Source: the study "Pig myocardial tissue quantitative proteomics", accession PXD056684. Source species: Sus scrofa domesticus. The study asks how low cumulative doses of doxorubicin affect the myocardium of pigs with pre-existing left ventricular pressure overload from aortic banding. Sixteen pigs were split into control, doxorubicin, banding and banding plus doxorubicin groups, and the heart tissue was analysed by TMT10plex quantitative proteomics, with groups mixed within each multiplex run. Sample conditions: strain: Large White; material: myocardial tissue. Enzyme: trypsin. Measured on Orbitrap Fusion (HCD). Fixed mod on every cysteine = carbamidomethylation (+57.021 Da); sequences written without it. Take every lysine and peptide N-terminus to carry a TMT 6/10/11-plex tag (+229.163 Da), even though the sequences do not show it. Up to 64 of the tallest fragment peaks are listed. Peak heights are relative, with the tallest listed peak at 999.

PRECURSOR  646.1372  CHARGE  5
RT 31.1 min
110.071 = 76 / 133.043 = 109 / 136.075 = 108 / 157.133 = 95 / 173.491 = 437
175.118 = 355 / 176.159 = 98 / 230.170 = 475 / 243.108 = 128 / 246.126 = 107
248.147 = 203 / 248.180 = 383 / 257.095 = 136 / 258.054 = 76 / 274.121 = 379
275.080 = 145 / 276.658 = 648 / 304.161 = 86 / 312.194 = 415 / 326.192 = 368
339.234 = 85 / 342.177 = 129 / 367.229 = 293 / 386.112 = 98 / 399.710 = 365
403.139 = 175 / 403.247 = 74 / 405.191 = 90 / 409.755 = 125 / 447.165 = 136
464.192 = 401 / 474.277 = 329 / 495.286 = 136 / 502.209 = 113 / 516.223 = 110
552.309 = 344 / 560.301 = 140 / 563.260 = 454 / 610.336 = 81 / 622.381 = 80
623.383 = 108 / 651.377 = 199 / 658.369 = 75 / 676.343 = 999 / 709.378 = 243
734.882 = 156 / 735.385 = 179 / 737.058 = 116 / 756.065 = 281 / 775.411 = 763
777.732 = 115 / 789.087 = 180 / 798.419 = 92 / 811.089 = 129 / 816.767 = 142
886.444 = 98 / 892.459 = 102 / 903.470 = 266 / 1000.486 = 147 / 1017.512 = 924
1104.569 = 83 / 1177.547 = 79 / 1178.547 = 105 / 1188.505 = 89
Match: HQGVM(ox)VGM(ox)GQKDSYVGDEAQSKR - 99%
PTMs: oxidation on M5 and oxidation on M8; Calculated monoisotopic mass: 3225.6479 Da; Precursor mass error: +0.5 ppm; Intensity explained: 37%; Backbone bonds with an ion: 11 of 22; Neutral mass: 3225.650 Da; Residues the ladder does not order: V6-M8, G9-D12, S13-V15, G16-D17, A19-K22
Labelled peaks:
b3(2+)	276.658
whole tag	230.170
b4(2+)	326.192
b5(2+)	399.710
y1	175.118
b3	552.309
y6(2+)	474.277
b1	367.229
y15(3+)	709.378
b2(2+)	248.147
b4	651.377
y11(2+) iso1	735.385
y11(2+)	734.882
y8(2+)	560.301
b2	495.286
y5(2+)	409.755
imm Y	136.075
a4	623.383
y20(3+)	892.459
b5	798.419
a1	339.234
imm H	110.071
int(GQKD)	658.369